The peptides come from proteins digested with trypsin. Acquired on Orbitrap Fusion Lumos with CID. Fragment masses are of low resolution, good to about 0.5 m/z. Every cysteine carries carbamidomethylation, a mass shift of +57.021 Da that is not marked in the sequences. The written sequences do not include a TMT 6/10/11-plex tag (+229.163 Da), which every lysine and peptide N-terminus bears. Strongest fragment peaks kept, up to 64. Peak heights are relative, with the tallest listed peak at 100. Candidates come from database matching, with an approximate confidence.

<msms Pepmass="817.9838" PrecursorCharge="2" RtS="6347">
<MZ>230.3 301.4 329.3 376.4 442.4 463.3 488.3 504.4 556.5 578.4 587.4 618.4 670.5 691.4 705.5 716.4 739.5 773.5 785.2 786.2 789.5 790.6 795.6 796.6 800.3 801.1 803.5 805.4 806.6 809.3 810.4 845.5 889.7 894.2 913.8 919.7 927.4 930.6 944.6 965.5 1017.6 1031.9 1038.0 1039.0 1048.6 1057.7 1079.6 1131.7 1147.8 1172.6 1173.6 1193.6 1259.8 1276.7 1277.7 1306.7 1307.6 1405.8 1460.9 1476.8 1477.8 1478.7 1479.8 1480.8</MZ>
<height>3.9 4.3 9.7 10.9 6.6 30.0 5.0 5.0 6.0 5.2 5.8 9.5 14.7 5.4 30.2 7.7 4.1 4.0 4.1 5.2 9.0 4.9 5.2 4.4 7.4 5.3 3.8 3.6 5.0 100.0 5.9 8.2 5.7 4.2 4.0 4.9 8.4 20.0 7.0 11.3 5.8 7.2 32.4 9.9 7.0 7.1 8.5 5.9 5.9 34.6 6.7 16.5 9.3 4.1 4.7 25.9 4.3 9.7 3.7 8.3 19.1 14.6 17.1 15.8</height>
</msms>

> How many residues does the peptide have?
Residue count: 10.

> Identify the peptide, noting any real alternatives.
{"VLNNFISNQK": "near certain, 99%"}

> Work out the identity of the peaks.
301.4 [a1], 329.3 [b1], 376.4 [y1], 442.4 [b2], 504.4 [y2], 556.5 [b3], 618.4 [y3], 670.5 [b4], 705.5 [y4], 789.5 [a5], 809.3 [prec-H2O²⁺], 930.6 [b6], 965.5 [y6], 1017.6 [b7], 1079.6 [y7], 1131.7 [b8], 1193.6 [y8], 1259.8 [b9], 1306.7 [y9], 1307.6 [y9+i]

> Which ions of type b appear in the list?
b1, b2, b3, b4, b6, b7, b8 and b9.

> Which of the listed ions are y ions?
y1, y2, y3, y4, y6, y7, y8 and y9.